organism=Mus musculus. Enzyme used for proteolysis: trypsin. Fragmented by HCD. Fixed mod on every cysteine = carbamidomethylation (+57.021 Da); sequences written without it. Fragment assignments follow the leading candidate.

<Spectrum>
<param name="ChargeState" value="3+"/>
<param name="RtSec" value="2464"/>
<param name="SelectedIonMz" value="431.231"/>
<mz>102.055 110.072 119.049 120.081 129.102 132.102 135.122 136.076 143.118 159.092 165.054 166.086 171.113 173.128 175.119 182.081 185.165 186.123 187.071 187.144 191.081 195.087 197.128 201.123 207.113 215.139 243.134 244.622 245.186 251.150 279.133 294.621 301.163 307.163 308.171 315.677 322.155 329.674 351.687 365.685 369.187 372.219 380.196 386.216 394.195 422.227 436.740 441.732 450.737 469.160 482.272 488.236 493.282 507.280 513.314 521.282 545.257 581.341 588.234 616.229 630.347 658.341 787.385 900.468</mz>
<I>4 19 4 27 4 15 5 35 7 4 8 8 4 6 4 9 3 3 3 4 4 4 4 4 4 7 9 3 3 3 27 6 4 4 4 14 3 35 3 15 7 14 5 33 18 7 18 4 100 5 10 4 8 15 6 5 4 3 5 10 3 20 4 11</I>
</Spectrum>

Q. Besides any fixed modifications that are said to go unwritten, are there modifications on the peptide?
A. No reportable modification.

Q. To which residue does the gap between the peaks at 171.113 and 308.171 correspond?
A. The separation is 137.058, consistent with histidine (H) at residue mass 137.059.

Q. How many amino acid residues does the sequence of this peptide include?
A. 11 residues.

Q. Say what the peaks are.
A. 182.08 y1 +Y, 279.13 y2 +P, 171.11 b2 +IG, 308.17 b3 +H, 521.28 b5 +NV, 658.34 b6 +H, 329.67 b6++, 386.22 b7++ +L, 900.47 b8 +E, 450.74 b8++, 507.28 b9++ +L, 441.73 b8-H2O++, 143.12 a2, 630.35 a6, 195.09 int(GH), 215.14 int(LE-CO), 243.13 int(LE), 251.15 int(HL), 488.24 int(HNVH), 102.06 immonium E, 110.07 immonium H, 136.08 immonium Y

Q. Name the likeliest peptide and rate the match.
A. IGHNVHLELPY (prob. 0.99)